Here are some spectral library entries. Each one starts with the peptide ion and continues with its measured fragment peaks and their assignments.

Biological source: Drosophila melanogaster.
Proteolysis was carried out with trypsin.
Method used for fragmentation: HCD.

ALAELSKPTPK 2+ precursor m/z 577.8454
107.838, 23 | 129.103, 165 = y(1)-H2O | 130.087, 22 = y(1)-NH3 | 136.077, 58 |
147.114, 72 = y(1) | 157.127, 25 | 157.134, 999 = a(2) | 157.142, 25 |
173.093, 81 = internal AE-CO | 175.120, 29 | 185.129, 768 = b(2) | 201.088, 248 = internal AE |
201.124, 23 = internal LS | 209.454, 25 | 209.463, 225 | 209.475, 177 |
211.145, 37 | 215.139, 22 | 216.135, 79 = internal SK | 226.156, 58 = y(2)-H2O |
235.084, 35 | 244.167, 368 = y(2) | 252.110, 39 | 256.167, 245 = b(3) |
289.150, 27 | 303.402, 106 | 314.172, 129 = internal LAE | 327.204, 22 = y(3)-H2O |
329.220, 28 = internal LSK | 345.214, 35 = y(3) | 355.199, 63 | 357.213, 60 = b(7)++ |
385.209, 218 = b(4) | 385.745, 39 = y(7)++ | 396.227, 26 | 397.209, 30 |
398.241, 37 | 401.204, 50 = internal AELS | 424.257, 220 = y(4)-H2O | 441.260, 46 = y(8)-H2O++ |
442.268, 266 = y(4) | 450.265, 37 = y(8)++ | 470.298, 26 = a(5) | 476.778, 38 = y(9)-H2O++ |
485.784, 155 = y(9)++ | 498.293, 43 = b(5) | 529.301, 25 | 542.327, 52 = y(10)++ |
570.365, 110 = y(5) | 639.386, 58 = y(6)-H2O | 657.397, 485 = y(6) | 709.390, 29 |
727.401, 37 | 752.467, 55 = y(7)-H2O | 770.481, 463 = y(7) | 881.515, 78 = y(8)-H2O |
882.507, 24 | 893.510, 21 = b(9)-H2O | 899.524, 333 = y(8) | 902.523, 25 |
911.523, 44 = b(9) | 934.536, 29 | 952.548, 65 = y(9)-H2O | 970.562, 759 = y(9)
Match probability: 0.99

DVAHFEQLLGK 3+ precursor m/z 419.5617
101.072, 70 = immonium Q | 104.407, 37 | 110.072, 162 = immonium H | 114.128, 30 |
118.952, 35 | 120.082, 160 = immonium F | 121.456, 28 | 127.087, 129 |
129.103, 213 = y(1)-H2O | 130.065, 31 | 130.087, 87 = y(1)-NH3 | 132.045, 29 |
133.874, 32 | 136.076, 46 | 136.088, 70 | 136.296, 27 |
142.087, 106 | 144.374, 29 | 147.113, 144 = y(1) | 157.134, 40 |
157.242, 32 | 157.403, 27 | 166.062, 88 | 169.097, 100 |
169.134, 31 | 175.120, 54 | 181.109, 97 = internal AH-CO | 186.124, 67 = y(2)-H2O |
187.109, 999 = a(2) | 192.077, 87 | 198.150, 59 | 204.135, 323 = y(2) |
209.104, 421 = internal AH | 209.575, 755 | 209.587, 282 | 209.595, 39 |
215.103, 52 = b(2) | 285.136, 58 = internal HF | 303.404, 262 | 310.519, 32 |
317.220, 225 = y(3) | 356.173, 122 = internal AHF | 405.178, 69 = internal FEQ | 423.199, 33 = b(4) |
430.304, 104 = y(4) | 467.767, 39 | 485.215, 56 = internal AHFE | 486.269, 71 = y(8)++ |
521.789, 40 = y(9)++ | 541.337, 70 = y(5)-NH3 | 613.275, 73 | 643.339, 33 |
655.313, 111 | 687.401, 44 = y(6) | 726.353, 212 | 827.368, 43 = b(7) |
834.476, 225 = y(7)
Match probability: 0.99

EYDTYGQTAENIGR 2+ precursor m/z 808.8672
131.118, 85 | 136.076, 247 = immonium Y | 171.113, 64 | 175.120, 57 = y(1) |
200.140, 90 | 202.083, 110 | 217.083, 73 | 225.124, 100 |
228.135, 140 | 232.141, 167 = y(2) | 242.151, 999 | 247.109, 168 |
251.103, 63 | 265.119, 260 = a(2) | 275.103, 158 = b(2)-H2O | 284.198, 53 |
292.130, 66 | 293.114, 60 = b(2) | 294.146, 100 | 315.167, 216 |
347.136, 85 | 361.153, 54 | 362.135, 93 | 365.147, 381 |
379.163, 56 | 390.131, 124 = b(3)-H2O | 405.215, 297 | 433.211, 86 |
450.236, 283 | 459.269, 88 = y(4) | 462.211, 55 | 473.168, 149 |
474.237, 56 | 476.178, 80 | 478.232, 398 | 491.179, 168 = b(4)-H2O |
492.247, 71 | 497.285, 62 | 509.190, 53 = b(4) | 543.259, 64 |
544.242, 60 | 550.252, 75 | 561.269, 124 | 567.279, 80 |
571.253, 230 | 578.296, 61 | 588.271, 149 | 589.264, 317 |
606.291, 239 | 657.325, 53 | 659.350, 165 = y(6) | 674.354, 97 |
684.339, 69 | 691.379, 85 | 701.366, 62 | 702.350, 104 |
719.375, 329 | 760.398, 290 = y(7) | 888.458, 123 = y(8) | 928.453, 77 = y(9)-NH3 |
945.478, 745 = y(9) | 1108.543, 288 = y(10) | 1209.587, 96 = y(11) | 1324.617, 123 = y(12)
Match probability: 0.99

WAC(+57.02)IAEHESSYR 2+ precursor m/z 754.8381
120.082, 83 | 129.103, 67 | 130.066, 155 | 133.044, 251 = immonium C(cam) |
159.092, 273 = immonium W | 175.120, 235 = y(1) | 187.145, 66 | 210.027, 73 |
210.840, 72 | 210.854, 456 | 210.865, 107 | 210.874, 99 |
210.882, 77 | 213.104, 65 | 215.140, 79 | 230.130, 250 = a(2) |
232.076, 103 = internal AC(+57.02) | 241.099, 74 | 242.151, 74 | 246.128, 207 = internal C(+57.02)I-CO |
258.125, 257 = b(2) | 274.124, 90 = internal C(+57.02)I | 288.136, 62 | 288.204, 119 |
303.406, 119 | 306.147, 61 | 327.148, 151 | 345.161, 119 = internal AC(+57.02)I |
348.198, 66 | 372.177, 77 | 374.213, 69 | 389.184, 123 |
390.187, 162 | 416.199, 94 = internal AC(+57.02)IA | 418.156, 436 = b(3) | 458.250, 98 |
476.263, 93 | 484.260, 125 | 485.261, 221 | 492.287, 72 |
493.287, 146 | 502.270, 138 | 503.274, 229 | 512.248, 250 = y(4) |
521.283, 82 | 542.283, 74 | 560.296, 110 | 568.312, 100 |
587.307, 76 | 613.320, 149 | 626.277, 169 = y(10)++ | 631.331, 266 |
641.292, 231 = y(5) | 649.346, 76 | 661.794, 160 = y(11)++ | 736.377, 104 |
738.421, 64 | 746.323, 246 = prec-NH3++ | 778.352, 465 = y(6) | 907.395, 393 = y(7) |
978.432, 999 = y(8) | 1091.517, 419 = y(9) | 1251.547, 403 = y(10) | 1322.589, 109 = y(11)
Match probability: 0.99

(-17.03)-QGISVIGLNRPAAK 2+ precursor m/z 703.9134
104.054, 60 | 110.072, 40 | 129.103, 180 = y(1)-H2O | 130.066, 42 |
130.087, 122 = y(1)-NH3 | 141.103, 85 = internal PA-CO | 147.114, 235 = y(1) | 159.092, 107 |
159.114, 70 | 169.098, 41 = internal PA | 200.140, 37 = y(2)-H2O | 209.546, 220 |
218.151, 196 = y(2) | 234.129, 64 | 254.151, 111 = a(3) | 282.146, 122 = b(3) |
289.135, 97 | 303.401, 63 | 306.161, 137 | 322.116, 41 |
334.156, 37 | 341.183, 90 = a(4) | 349.192, 40 | 351.168, 380 = b(4)-H2O |
369.178, 282 = b(4) | 386.241, 101 = y(4) | 422.242, 239 | 440.252, 97 = a(5) |
450.237, 519 = b(5)-H2O | 468.247, 129 = b(5) | 470.292, 75 = y(9)++ | 528.291, 44 |
537.776, 79 | 542.342, 37 = y(5) | 563.344, 43 = y(11)++ | 581.332, 40 = b(6) |
611.311, 67 | 638.354, 50 = b(7) | 656.387, 147 = y(6) | 684.342, 121 |
695.838, 61 | 696.365, 36 | 698.397, 76 | 724.359, 44 |
735.381, 46 | 769.472, 100 = y(7) | 783.411, 79 | 809.467, 70 = y(8)-NH3 |
811.483, 53 | 826.493, 999 = y(8) | 920.470, 53 | 922.562, 51 |
939.578, 650 = y(9) | 1017.524, 47 | 1021.585, 66 = b(10) | 1038.647, 75 = y(10) |
1041.498, 45 | 1042.488, 40 | 1059.511, 75 | 1074.546, 167 |
1190.548, 37 | 1198.591, 44 | 1260.719, 49 = b(13) | 1261.576, 36
Match probability: 0.99